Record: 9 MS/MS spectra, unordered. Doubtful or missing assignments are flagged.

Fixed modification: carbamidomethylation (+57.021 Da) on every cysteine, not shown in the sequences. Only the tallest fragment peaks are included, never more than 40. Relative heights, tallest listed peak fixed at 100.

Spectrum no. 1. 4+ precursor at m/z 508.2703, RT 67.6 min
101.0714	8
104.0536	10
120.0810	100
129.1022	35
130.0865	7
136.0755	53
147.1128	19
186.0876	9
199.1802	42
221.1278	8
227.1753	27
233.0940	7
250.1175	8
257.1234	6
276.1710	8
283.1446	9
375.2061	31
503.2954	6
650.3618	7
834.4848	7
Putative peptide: LIMTFQNYGQALFKPMK - 0.90
Chemical formula: C95H148N22O23S2 | Intensity explained: 94% | Protein match: Extracellular serine/threonine protein kinase FAM20C (FAM20C, Q8IXL6) | Observed mass: 2029.052 Da
Marked peaks: 101.07 (imm. Q), 104.05 (imm. M), 120.08 (imm. F), 129.10 (y_1-H2O), 130.09 (y_1-NH3), 136.08 (imm. Y), 147.11 (y_1), 186.09 (GQ internal), 199.18 (a_2), 227.18 (b_2), 233.09 (MT internal), 257.12 (GQA internal), 276.17 (FK internal), 375.21 (y_3), 503.30 (y_4), 650.36 (y_5), 834.48 (y_7)

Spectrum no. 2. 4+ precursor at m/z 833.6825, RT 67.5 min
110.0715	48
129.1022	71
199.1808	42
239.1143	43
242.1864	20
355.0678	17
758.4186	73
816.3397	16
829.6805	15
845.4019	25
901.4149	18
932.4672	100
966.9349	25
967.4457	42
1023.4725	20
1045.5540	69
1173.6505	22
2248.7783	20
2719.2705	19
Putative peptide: no peptide assigned
Observed mass: 3330.701 Da

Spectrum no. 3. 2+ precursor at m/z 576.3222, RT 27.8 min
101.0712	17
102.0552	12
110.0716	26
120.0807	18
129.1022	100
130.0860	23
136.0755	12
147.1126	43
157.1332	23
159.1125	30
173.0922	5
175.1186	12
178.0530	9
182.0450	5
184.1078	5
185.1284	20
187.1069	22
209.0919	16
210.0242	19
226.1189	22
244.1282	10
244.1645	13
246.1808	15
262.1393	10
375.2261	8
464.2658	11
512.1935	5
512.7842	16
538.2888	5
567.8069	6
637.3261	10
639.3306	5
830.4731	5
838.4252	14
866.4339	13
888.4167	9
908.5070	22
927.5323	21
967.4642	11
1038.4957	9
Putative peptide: DKGEYTLVVK - 0.50
Observed mass: 1150.630 Da
Marked peaks: 102.06 (imm. E), 129.10 (y_1-H2O), 130.09 (y_1-NH3), 136.08 (imm. Y), 147.11 (y_1), 226.12 (b_2-H2O), 244.13 (b_2), 246.18 (y_2), 567.81 (precursor-NH3^2), 908.51 (y_8)

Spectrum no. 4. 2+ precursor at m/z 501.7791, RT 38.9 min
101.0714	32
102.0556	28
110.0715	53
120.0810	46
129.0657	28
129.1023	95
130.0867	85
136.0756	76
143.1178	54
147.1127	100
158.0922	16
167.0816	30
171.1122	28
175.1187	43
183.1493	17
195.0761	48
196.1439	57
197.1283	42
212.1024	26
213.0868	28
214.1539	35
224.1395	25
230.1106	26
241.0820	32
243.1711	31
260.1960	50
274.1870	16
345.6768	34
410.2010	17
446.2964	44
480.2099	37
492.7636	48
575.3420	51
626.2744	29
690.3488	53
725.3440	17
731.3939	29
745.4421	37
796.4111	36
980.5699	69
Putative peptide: QEGLESVLK - 0.90
Chemical formula: C43H75N11O16 | Intensity explained: 41% | Protein match: Junction plakoglobin (JUP, P14923) | Observed mass: 1001.544 Da
Marked peaks: 101.07 (a_1), 102.06 (imm. E), 129.10 (y_1-H2O), 130.09 (y_1-NH3), 147.11 (y_1), 230.11 (a_2), 241.08 (b_2-NH3), 243.17 (y_2-NH3), 260.20 (y_2), 410.20 (b_4-H2O), 446.30 (y_4), 575.34 (y_5), 626.27 (b_6-H2O), 725.34 (b_7-H2O), 745.44 (y_7)

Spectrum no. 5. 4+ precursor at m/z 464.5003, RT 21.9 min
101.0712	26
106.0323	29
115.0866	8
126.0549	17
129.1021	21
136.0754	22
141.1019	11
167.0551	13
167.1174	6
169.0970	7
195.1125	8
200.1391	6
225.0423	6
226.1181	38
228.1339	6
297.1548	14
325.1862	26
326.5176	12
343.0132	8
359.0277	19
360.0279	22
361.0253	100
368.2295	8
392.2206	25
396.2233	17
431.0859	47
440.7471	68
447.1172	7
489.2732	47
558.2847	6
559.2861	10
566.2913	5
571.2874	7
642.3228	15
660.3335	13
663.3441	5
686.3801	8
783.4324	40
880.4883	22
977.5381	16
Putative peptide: no confident match
Observed mass: 1853.972 Da

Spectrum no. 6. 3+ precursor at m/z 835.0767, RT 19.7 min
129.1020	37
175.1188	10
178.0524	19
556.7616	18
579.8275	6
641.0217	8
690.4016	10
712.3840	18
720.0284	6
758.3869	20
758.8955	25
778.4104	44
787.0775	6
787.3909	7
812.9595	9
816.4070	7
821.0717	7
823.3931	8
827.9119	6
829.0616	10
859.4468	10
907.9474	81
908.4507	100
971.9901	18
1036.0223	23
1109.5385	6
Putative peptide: GSSGGSGAKPSDAASEAARPATSTLNR - 0.60
Observed mass: 2502.208 Da
Marked peaks: 175.12 (y_1), 758.39 (y_15^2), 758.90 (y_15^2 13C), 829.06 (precursor-H2O^3), 859.45 (y_8), 907.95 (y_18^2), 908.45 (y_18^2 13C), 971.99 (y_19^2), 1036.02 (y_21^2)

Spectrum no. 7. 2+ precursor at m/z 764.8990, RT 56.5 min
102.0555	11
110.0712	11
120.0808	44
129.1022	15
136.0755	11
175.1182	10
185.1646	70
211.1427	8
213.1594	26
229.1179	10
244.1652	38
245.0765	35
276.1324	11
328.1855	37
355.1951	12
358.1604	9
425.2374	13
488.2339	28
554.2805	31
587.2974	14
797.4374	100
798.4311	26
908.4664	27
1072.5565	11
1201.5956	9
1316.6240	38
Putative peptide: VLDANKMAAPSQQR - 0.55
Observed mass: 1527.783 Da
Marked peaks: 175.12 (y_1), 185.16 (a_2), 213.16 (b_2), 328.19 (b_3), 1201.60 (y_11), 1316.62 (y_12)

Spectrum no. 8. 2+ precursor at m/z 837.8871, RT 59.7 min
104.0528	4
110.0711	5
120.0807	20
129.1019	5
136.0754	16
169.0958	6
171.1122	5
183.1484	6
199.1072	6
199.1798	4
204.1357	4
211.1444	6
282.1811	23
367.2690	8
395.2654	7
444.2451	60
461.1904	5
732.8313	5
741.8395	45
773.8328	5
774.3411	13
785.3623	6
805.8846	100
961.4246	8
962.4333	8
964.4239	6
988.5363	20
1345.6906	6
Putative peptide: no reliable match
Observed mass: 1673.760 Da

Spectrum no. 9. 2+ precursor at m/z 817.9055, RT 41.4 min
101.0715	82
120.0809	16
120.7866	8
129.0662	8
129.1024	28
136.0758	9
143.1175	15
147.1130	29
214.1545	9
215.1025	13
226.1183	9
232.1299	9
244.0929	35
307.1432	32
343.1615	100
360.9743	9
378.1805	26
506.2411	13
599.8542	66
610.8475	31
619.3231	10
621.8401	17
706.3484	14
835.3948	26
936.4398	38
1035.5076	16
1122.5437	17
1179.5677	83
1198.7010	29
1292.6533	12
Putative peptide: no reliable match
Observed mass: 1633.796 Da

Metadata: Organism(s): Homo sapiens. Experimental condition: strain: HepG2; material: cells; genotype: FLAG-tagged Fam20C overexpression; extract: anti-FLAG immunoprecipitation, in-gel digest. Protease for the digest: trypsin. Peptides were fragmented with HCD and the spectra were recorded on Q Exactive.